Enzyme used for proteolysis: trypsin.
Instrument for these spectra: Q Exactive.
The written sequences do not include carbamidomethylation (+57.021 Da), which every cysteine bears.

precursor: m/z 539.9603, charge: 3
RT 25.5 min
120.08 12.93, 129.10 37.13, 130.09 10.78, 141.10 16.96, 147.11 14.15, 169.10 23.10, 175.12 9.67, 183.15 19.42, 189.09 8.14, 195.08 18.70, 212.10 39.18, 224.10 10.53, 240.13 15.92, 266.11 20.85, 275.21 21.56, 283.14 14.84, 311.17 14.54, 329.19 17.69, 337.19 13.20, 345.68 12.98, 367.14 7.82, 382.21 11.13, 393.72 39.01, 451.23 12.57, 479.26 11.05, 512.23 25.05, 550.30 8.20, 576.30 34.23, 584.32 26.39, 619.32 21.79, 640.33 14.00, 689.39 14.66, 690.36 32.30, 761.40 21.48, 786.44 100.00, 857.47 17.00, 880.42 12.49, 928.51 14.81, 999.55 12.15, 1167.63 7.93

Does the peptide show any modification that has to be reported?
No modification to report.

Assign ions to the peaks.
y(1) +K	147.11
y(2) +K	275.21
y(5) +DAD	576.30
y(6) +I	689.39
y(7) +P	786.44
y(7)^2	393.72
y(8) +A	857.47
y(9) +A	928.51
y(10) +A	999.55
y(12) +PA	1167.63
y(12)^2	584.32
b(2) +NP	212.10
b(3) +A	283.14
b(5) +PA	451.23
b(7) +PA	619.32
b(8) +A	690.36
b(9) +A	761.40
y(1)-H2O	129.10
y(1)-NH3	130.09
b(2)-NH3	195.08
b(3)-NH3	266.11
int. PA-CO	141.10
int. PA	169.10
int. APA	240.13
int. APAA	311.17
int. PAPA	337.19
int. PAAAA	382.21
int. PAPAAA	479.26
int. PIDAD	512.23
int. PIDADK	640.33

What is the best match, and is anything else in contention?
NPAPAPAAAAPIDADKK [strong]

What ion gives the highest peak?
The m/z 786.44 peak is y(7), meaning the last 7 residues (PIDADKK), charge 1+.

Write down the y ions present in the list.
y1, y2, y5, y6, y7, y8, y9, y10 and y12.

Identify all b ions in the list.
b2, b3, b5, b7, b8 and b9.

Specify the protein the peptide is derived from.
Uncharacterized protein (WI38_05860, A0A102PK38, Burkholderia ubonensis), residues 26 to 42 (not unique: other genes encoding it, 2).